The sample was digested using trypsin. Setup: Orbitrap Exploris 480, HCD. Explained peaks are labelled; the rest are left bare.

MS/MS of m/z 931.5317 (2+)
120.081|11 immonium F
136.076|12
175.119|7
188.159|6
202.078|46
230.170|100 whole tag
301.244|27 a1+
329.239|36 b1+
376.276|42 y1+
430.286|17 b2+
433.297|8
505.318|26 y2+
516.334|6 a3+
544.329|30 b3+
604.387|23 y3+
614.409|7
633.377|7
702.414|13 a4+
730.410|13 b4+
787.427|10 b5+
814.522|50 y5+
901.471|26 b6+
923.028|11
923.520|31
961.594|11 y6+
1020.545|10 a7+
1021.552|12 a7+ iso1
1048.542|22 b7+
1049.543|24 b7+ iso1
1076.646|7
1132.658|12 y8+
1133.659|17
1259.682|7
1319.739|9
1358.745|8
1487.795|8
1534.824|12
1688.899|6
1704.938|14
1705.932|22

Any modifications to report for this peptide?
Yes, the following: a TMT 6/10/11-plex tag on the N-terminus and a TMT 6/10/11-plex tag on K12.

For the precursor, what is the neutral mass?
1861.049 Da, where the mass equals 2 times (m/z − 1.00728).

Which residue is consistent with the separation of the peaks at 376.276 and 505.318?
A residue mass of 129.043, that of glutamate (E), matches the observed gap of 129.042.

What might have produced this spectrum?
(+229.16)-VTNWGNFPIVEK(+229.16)
Probability: 99%
Also possible: n/a

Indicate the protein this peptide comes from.
FAD-binding oxidoreductase (EU348_16810, A0A411DQV4, Chryseobacterium indologenes), residues 9 to 20 (other genes whose proteins hold it: 3).